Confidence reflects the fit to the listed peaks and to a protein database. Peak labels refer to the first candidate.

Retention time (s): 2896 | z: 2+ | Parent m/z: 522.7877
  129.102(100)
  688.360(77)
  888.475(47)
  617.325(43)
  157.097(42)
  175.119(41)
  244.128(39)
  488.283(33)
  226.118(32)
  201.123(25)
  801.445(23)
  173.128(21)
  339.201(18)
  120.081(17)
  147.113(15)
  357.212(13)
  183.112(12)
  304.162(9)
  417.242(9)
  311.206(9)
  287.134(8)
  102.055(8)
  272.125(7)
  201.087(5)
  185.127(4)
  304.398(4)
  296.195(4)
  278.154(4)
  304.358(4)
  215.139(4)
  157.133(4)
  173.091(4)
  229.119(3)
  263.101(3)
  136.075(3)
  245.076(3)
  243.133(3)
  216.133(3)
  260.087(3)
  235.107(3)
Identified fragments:
129.102 → a1+
688.360 → y6+
888.475 → y8+
617.325 → y5+
157.097 → b1+
175.119 → y1+
244.128 → b2+
488.283 → y4+
226.118 → b2-H2O+
201.123 → internal SL
801.445 → y7+
173.128 → internal SL-CO
339.201 → b3-H2O+
357.212 → b3+
183.112 → internal SL-H2O
304.162 → y2+
417.242 → y3+
287.134 → y2-NH3+
102.055 → Imm-E
272.125 → internal AEA
201.087 → internal AE
185.127 → internal LA
215.139 → internal IE-CO
157.133 → internal LA-CO
173.091 → internal AE-CO
243.133 → internal IE
216.133 → a2+
Hits:
1. [Carbamyl]-LSLAEAIER (0.90)
Mods: carbamylation on the N-terminus
Formula: C44H77N13O16
Monoisotopic mass: 1043.5611 Da
Backbone bonds with an ion: 8 of 8

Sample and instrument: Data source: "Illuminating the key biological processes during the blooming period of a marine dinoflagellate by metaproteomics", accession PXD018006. The sample under study is from Prorocentrum donghaiense. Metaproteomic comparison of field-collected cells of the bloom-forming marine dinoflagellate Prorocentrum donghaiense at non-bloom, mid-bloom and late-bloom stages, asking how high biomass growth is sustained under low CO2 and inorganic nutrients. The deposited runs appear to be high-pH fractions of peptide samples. Sample details: material: cells (field phytoplankton); setting: coastal sea, dinoflagellate bloom area; extract: tryptic peptides, high-pH reversed-phase fraction. Protein digestion was performed with trypsin. Measured on Q Exactive HF (HCD).